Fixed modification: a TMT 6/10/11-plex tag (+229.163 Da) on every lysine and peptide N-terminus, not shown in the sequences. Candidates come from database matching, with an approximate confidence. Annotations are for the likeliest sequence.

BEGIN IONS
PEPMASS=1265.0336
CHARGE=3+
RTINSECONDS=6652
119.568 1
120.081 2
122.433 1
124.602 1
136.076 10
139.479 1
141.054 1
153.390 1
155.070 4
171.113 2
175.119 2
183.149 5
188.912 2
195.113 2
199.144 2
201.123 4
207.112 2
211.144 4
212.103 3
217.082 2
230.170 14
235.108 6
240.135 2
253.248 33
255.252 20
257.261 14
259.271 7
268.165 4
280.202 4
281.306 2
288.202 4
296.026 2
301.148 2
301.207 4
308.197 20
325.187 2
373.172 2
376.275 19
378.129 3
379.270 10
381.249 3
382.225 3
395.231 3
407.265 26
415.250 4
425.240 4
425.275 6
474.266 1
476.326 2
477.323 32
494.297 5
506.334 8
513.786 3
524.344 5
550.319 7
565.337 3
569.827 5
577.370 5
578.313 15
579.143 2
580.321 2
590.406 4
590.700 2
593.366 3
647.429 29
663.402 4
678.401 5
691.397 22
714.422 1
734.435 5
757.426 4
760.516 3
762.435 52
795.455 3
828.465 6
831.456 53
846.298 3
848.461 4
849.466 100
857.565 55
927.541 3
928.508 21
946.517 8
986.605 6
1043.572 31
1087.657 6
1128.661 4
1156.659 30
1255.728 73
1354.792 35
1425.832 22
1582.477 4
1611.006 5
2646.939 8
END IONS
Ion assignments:
mz,ion
376.275,y1 +K
477.323,y2 +T
590.406,y3 +I
647.429,y4 +G
760.516,y5 +I
857.565,y6 +P
986.605,y7 +E
1087.657,y8 +T
301.207,b1 +A
415.250,b2 +N
578.313,b3 +Y
691.397,b4 +L
762.435,b5 +A
849.466,b6 +S
946.517,b7 +P
1043.572,b8 +P
1156.659,b9 +L
1255.728,b10 +V
1354.792,b11 +V
1425.832,b12 +A
831.456,b6-18
928.508,b7-18
550.319,a3
663.402,a4
734.435,a5
1128.661,a9
171.113,internal VA
183.149,internal PL-28
195.113,internal PP
199.144,internal VV
201.123,internal TV
207.112,internal AY-28
211.144,internal PL
217.082,internal DT
235.108,internal AY
268.165,internal PIG
308.197,internal PPL
373.172,internal GTVD
378.129,internal DFD
381.249,internal PIGI
395.231,internal SPPL
407.265,internal PPLV
506.334,internal PPLVV
577.370,internal PPLVVA
120.081,immonium F
136.076,immonium Y
230.170,intact tag
Ranked matches:
#1 ANYLASPPLVVAYALAGTVDIDFDTEPIGITK, firm
Chemical formula: C170[13C]8H280N36[15N]2O52
Monoisotopic mass: 3792.0643 Da
Precursor mass error: +3.9 ppm
Backbone bonds with an ion: 20 of 31
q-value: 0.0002
Protein's organism: Pisum sativum
Observed mass: 3792.079 Da

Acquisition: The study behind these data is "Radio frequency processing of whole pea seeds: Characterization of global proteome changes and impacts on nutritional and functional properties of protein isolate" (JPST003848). The sample was prepared from Lathyrus oleraceus subsp. oleraceus. The sample: material: seed protein isolate. Cleaved with trypsin. Instrument: Q Exactive.